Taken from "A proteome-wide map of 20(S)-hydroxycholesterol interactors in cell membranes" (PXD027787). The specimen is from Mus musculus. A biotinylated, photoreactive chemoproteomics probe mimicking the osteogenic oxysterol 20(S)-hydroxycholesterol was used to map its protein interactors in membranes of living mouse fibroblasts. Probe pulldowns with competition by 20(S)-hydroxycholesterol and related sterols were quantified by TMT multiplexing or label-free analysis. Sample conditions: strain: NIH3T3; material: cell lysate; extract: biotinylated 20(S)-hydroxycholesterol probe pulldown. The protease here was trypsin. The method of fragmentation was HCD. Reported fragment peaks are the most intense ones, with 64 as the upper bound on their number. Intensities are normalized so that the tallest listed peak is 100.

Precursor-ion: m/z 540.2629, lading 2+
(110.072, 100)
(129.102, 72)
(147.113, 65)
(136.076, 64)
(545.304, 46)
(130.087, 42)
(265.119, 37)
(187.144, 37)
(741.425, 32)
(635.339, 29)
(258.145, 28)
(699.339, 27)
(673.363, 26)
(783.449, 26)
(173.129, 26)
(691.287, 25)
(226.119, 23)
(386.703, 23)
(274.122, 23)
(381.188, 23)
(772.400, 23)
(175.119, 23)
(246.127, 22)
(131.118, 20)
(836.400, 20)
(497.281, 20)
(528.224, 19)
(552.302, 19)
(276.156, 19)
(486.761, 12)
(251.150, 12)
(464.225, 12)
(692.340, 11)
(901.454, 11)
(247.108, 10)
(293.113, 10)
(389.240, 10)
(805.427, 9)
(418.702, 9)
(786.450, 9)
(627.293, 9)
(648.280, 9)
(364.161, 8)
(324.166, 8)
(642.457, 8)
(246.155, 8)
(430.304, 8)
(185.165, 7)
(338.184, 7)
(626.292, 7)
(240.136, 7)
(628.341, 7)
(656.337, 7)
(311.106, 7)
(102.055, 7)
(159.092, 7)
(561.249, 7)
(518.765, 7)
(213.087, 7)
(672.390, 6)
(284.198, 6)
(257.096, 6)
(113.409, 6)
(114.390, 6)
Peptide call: (carb)-SLHM(ox)YLEK (prob. 0.90)
Mods: carbamylation on the N-terminus and oxidation on M4; Error: -0.4 ppm; Matched intensity: 54%; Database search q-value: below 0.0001; Taxon: Mus musculus
Matched peaks: 102.055 (immonium E), 110.072 (immonium H), 129.102 (y1-H2O), 130.087 (y1-NH3), 136.076 (immonium Y), 147.113 (y1), 226.119 (b2-H2O), 258.145 (y2-H2O), 276.156 (y2), 381.188 (b3), 386.703 (y6-CH4SO^2), 389.240 (y3), 418.702 (y6^2), 464.225 (b4-CH4SO), 528.224 (b4), 552.302 (y4), 561.249 (LHM(ox)Y internal), 627.293 (b5-CH4SO), 635.339 (y5-CH4SO), 691.287 (b5), 699.339 (y5), 772.400 (y6-CH4SO), 836.400 (y6)